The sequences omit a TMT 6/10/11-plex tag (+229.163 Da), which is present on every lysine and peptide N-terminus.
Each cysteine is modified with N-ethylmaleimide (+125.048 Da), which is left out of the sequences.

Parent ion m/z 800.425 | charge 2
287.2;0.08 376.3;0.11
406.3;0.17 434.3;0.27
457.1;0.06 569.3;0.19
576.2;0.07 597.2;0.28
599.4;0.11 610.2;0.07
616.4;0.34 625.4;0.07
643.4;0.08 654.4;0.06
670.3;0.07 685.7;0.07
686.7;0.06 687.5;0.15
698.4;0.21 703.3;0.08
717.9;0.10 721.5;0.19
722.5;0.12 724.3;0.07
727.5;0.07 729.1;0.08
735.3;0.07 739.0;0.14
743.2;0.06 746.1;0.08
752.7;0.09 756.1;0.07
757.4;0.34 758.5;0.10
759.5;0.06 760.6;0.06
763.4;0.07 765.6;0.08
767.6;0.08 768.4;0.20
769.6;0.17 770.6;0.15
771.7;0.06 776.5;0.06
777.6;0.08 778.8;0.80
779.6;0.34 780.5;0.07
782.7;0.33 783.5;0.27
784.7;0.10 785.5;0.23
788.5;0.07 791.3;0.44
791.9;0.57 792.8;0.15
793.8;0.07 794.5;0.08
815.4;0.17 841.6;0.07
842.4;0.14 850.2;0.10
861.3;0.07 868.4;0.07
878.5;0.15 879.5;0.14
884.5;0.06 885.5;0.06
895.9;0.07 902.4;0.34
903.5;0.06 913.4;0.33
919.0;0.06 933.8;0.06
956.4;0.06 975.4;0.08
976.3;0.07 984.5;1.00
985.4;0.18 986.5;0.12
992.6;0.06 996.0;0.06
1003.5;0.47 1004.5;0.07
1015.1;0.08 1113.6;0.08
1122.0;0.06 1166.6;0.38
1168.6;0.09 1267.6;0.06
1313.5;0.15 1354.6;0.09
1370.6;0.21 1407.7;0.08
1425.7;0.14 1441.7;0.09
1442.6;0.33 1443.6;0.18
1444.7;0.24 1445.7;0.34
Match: GFYTSGAAPSVSAR, probability 0.99
Mods: only the fixed ones
Calculated monoisotopic mass: 1598.8256 Da
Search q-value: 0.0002
Observed mass: 1598.835 Da
Order not fixed by the main ion series: P9-S10
Annotated peaks: b8 (984.5), y11 (1003.5), parent-H2O++ (791.3), y12 (1166.6), a5 (757.4), y10 (902.4), y6 (616.4), b7 (913.4), b3 (597.2), b2 (434.3), b5 (785.5), b4 (698.4), a3 (569.3), b8 M+1 (985.4), a2 (406.3), y9 (815.4), y7 (687.5), y13 (1313.5), b6 (842.4), b13 (1425.7), b10 (1168.6), b12 (1354.6), b13-H2O (1407.7), b1 (287.2), b5-H2O (767.6), y11 M+1 (1004.5), y10-H2O (884.5), b11 (1267.6), y10 M+1 (903.5)

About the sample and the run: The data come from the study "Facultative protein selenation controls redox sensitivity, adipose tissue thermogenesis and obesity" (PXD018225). The sample was taken from Mus musculus. Protein digestion was performed with trypsin. Fragmentation: CID; instrument: LTQ Orbitrap Velos. Low-resolution MS/MS; allow 0.5 m/z on fragment masses.